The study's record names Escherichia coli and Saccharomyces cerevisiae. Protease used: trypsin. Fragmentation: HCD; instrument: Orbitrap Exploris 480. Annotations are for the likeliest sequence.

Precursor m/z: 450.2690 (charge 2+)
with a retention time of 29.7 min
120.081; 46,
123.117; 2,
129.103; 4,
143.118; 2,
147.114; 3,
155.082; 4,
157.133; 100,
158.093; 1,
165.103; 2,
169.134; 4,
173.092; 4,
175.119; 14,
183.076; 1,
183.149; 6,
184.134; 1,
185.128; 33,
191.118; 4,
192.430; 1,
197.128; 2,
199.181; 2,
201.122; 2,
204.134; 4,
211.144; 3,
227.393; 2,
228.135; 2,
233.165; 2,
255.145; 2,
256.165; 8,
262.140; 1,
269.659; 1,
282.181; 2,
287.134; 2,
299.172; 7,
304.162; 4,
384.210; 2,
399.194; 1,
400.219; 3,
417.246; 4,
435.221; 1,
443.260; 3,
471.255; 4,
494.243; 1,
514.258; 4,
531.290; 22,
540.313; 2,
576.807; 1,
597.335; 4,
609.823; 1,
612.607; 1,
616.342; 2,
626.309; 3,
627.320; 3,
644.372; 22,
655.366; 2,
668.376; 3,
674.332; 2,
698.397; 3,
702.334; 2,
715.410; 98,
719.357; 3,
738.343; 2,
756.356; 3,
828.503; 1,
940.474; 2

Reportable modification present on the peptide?
No modifications to list.

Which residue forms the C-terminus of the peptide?
R = arginine.

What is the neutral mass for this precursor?
A neutral mass of 898.523 Da follows from (m/z − 1.00728) × 2.

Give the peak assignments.
- 175.119: y1 +R
- 304.162: y2 +E
- 417.246: y3 +L
- 531.290: y4 +N
- 644.372: y5 +L
- 715.410: y6 +A
- 828.503: y7 +I
- 185.128: b2 +AI
- 256.165: b3 +A
- 158.093: y1-NH3
- 287.134: y2-NH3
- 400.219: y3-NH3
- 514.258: y4-NH3
- 157.133: a2
- 228.135: internal-LN
- 299.172: internal-ALN

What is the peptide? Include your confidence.
* AIALNLER	99%

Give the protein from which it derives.
ATP synthase subunit alpha (atpA, P0ABB2, Escherichia coli), residues 61 to 68.

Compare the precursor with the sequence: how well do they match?
The calculated m/z comes out at 450.2691, for an error of -0.2 ppm.

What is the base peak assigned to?
Assignment for m/z 157.133: a2, i.e. the first 2 residues (AI), charge 1+, minus CO.

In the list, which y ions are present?
y1, y2, y3, y4, y5, y6 and y7.